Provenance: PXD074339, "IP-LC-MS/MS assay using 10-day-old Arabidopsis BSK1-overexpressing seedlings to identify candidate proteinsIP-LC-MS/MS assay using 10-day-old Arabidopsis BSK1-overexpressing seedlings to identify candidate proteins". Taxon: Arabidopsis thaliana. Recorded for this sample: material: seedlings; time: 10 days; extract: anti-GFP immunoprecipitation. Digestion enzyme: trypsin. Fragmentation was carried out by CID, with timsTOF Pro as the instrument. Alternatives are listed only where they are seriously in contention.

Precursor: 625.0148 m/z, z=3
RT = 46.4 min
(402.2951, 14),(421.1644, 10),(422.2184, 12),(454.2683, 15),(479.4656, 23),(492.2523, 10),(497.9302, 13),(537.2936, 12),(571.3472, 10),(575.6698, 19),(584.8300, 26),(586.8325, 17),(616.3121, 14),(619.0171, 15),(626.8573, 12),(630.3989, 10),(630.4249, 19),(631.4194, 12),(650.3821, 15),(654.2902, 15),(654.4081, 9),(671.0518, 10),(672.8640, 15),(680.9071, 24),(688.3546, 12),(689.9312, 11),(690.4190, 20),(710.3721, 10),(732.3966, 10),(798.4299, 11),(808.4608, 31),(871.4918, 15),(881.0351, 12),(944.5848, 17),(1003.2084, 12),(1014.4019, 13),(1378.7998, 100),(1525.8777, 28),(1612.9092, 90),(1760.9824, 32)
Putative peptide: LFSFPLHSSQVDIVKR
Match probability: 0.90
Close rivals: none
Modifications: none | Chemical formula: C87H137N23O23 | Observed mass: 1872.023 Da | Order not shown by the fragments: L1-F2, P5-L6, H7-V11, D12-I13, V14-R16
Peaks accounted for: 402.2951 = y3, 584.8300 = y10^2, 619.0171 = parent-H2O^3, 630.3989 = y5, 680.9071 = y12-H2O^2, 798.4299 = y14-NH3^2, 871.4918 = y15-H2O^2, 1378.7998 = y12, 1525.8777 = y13, 1612.9092 = y14